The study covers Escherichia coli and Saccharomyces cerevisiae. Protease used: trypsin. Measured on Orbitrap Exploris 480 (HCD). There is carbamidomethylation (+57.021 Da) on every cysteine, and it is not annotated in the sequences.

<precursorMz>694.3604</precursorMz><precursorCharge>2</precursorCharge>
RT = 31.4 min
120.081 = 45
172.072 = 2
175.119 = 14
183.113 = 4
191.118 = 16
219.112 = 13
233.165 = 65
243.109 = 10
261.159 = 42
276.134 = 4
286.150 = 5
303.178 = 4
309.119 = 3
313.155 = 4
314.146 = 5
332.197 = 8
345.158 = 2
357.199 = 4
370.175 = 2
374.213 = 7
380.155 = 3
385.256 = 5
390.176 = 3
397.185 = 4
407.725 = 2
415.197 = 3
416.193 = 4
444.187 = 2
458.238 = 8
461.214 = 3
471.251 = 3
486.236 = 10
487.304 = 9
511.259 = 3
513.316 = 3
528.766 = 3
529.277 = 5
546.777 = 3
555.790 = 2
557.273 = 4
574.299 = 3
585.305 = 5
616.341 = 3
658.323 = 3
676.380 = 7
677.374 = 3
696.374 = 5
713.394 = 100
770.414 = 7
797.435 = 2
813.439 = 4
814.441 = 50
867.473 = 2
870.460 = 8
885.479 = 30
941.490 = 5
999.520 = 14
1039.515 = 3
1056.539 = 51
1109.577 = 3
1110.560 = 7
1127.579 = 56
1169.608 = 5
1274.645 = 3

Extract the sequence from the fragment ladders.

The neutral mass calculated from the precursor m/z 694.3604 and charge 2+ is 1386.706 Da.

Starting from water plus a proton (19.018), the y series reads from the C-terminus:
y1 175.119: +156.101 = R
y3 385.256: +210.137 = possibly L/I + P (order not shown)
y4 513.316: +128.060 = Q
y5 676.380: +163.064 = Y
y6 813.439: +137.059 = H
y7 870.460: +57.021 = G
y8 941.490: +71.030 = A
y10 1169.608: +228.118 = possibly D + L/I, or E + V (order not shown)
Last y -> MH+ (whole peptide): 218.11 = possibly A + F (order not shown)

The b series goes from the N-terminus, and its starting value is a proton (1.007):
b2 219.112: +218.105 = possibly A + F (order not shown)
b3 332.197: +113.085 = L/I

From b 332.197, y 941.490 and the neutral mass: 115.03 = D

Combined: (218.105 Da)LDAGHYQ(210.137 Da)R. These steps give only the mass of each gap. Leu and Ile weigh the same, so both are written L.

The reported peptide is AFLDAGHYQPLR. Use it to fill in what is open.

Gap 218.105 -> AF (218.106)
Gap 210.137 -> PL (210.137)
Peptide mass: 1386.704 Da (calculated).

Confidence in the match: firm, 99%
Explained peaks: y_1 = 175.119, y_3 = 385.256, y_4 = 513.316, y_5 = 676.380, y_6 = 813.439, y_7 = 870.460, y_8 = 941.490, y_8^2+ = 471.251, y_9^2+ = 528.766, y_10 = 1169.608, y_10^2+ = 585.305, b_2 = 219.112, b_3 = 332.197, b_6-H2O = 557.273, a_2 = 191.118, immonium F = 120.081
Probably co-isolated: LFAGNATPELAQR [z=2] - b_2 = 261.159, y_2 = 303.178, y_3 = 374.213, b_6 = 574.299, y_5 = 616.341, y_6 = 713.394, y_7 = 814.441, y_8 = 885.479, y_9 = 999.520, y_10 = 1056.539, y_11 = 1127.579, y_12 = 1274.645